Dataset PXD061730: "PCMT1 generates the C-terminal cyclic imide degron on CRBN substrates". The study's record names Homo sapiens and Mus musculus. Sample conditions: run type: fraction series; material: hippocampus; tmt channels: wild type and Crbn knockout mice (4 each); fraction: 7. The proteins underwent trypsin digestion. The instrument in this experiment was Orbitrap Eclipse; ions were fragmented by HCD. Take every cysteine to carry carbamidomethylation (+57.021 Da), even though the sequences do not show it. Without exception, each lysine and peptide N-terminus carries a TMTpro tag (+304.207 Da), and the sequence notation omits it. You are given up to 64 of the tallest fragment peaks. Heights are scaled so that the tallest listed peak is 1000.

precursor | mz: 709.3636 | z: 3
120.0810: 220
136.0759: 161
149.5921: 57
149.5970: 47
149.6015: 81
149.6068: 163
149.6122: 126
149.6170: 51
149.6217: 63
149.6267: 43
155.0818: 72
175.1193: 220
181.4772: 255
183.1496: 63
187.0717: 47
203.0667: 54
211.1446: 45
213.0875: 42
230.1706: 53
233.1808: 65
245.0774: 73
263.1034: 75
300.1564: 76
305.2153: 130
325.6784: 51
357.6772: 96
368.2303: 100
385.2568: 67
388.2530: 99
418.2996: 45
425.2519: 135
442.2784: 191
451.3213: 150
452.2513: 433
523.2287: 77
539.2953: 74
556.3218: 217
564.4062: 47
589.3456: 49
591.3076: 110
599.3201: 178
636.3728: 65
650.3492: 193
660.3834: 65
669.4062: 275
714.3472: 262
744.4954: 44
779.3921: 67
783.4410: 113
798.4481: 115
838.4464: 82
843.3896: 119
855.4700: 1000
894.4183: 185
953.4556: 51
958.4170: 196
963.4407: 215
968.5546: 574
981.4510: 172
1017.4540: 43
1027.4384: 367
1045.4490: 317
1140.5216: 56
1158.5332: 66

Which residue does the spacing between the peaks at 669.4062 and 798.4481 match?
For a gap of 129.0419, the match is glutamate (E), with residue mass 129.0426.

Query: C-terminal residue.
R (arginine).

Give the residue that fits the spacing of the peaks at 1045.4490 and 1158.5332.
Peak-to-peak difference 113.0842; matches leucine or isoleucine (L/I), residue mass 113.0841.

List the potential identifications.
* M[Oxidation]FDEDSILGELNGPLR [0.99]

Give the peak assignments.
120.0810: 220 immonium F
136.0759: 161 ?
149.5921: 57 ?
149.5970: 47 ?
149.6015: 81 ?
149.6068: 163 ?
149.6122: 126 ?
149.6170: 51 ?
149.6217: 63 ?
149.6267: 43 ?
155.0818: 72 int GP
175.1193: 220 y1
181.4772: 255 ?
183.1496: 63 int PL-CO
187.0717: 47 int GE
203.0667: 54 int DS
211.1446: 45 int PL
213.0875: 42 ?
230.1706: 53 ?
233.1808: 65 ?
245.0774: 73 int DE
263.1034: 75 int FD
300.1564: 76 int LGE
305.2153: 130 whole tag
325.6784: 51 ?
357.6772: 96 ?
368.2303: 100 y3-NH3
385.2568: 67 y3
388.2530: 99 ?
418.2996: 45 ?
425.2519: 135 y4-NH3
442.2784: 191 y4
451.3213: 150 ?
452.2513: 433 b1
523.2287: 77 ?
539.2953: 74 y5-NH3
556.3218: 217 y5
564.4062: 47 ?
589.3456: 49 ?
591.3076: 110 ?
599.3201: 178 b2
636.3728: 65 ?
650.3492: 193 b3-CH4SO
660.3834: 65 ?
669.4062: 275 y6
714.3472: 262 b3
744.4954: 44 ?
779.3921: 67 b4-CH4SO
783.4410: 113 ?
798.4481: 115 y7
838.4464: 82 y8-NH3
843.3896: 119 b4
855.4700: 1000 y8
894.4183: 185 b5-CH4SO
953.4556: 51 ?
958.4170: 196 b5
963.4407: 215 ?
968.5546: 574 y9
981.4510: 172 b6-CH4SO
1017.4540: 43 a6
1027.4384: 367 b6-H2O
1045.4490: 317 b6
1140.5216: 56 b7-H2O
1158.5332: 66 b7

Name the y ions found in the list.
y1, y3, y4, y5, y6, y7, y8 and y9.

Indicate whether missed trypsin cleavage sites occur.
Count: 0.

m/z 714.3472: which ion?
m/z 714.3472 is b3: the first 3 residues (MFD), charge 1+.

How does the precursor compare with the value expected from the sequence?
m/z calculated: 709.3635. Resulting error: +0.2 ppm.